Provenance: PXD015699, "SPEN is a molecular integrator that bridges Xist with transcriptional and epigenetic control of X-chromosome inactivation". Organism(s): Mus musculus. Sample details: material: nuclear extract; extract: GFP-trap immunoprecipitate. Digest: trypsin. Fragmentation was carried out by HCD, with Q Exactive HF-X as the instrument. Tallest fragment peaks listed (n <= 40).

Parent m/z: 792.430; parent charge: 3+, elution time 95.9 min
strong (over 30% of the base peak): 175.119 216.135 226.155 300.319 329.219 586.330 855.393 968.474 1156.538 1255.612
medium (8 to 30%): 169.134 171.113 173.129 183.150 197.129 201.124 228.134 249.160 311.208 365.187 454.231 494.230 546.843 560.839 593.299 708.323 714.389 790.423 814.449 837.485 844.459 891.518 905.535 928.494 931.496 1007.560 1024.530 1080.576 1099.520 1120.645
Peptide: SKLPKPVQELVGMIFDVESMK 99%
Modified residues: none; Elemental formula: C107H179N25O31S2; Monoisotopic mass: 2374.2640 Da; Bonds covered: 11 of 20; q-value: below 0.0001; From protein: Poly [ADP-ribose] polymerase (Parp1, Q921K2); Residues: 663-683; Measured neutral mass: 2374.268 Da
Peak labels: y3 = 365.19, y4 = 494.23, y5 = 593.30, y6 = 708.32, y7 = 855.39, y8 = 968.47, y9 = 1099.52, y10 = 1156.54, y11 = 1255.61, y19++ = 1080.58, b2 = 216.14, b3 = 329.22, b10++ = 560.84, b3-H2O = 311.21, int PV-CO = 169.13, int PV = 197.13, int PK = 226.16, int VQ = 228.13, int PVQE = 454.23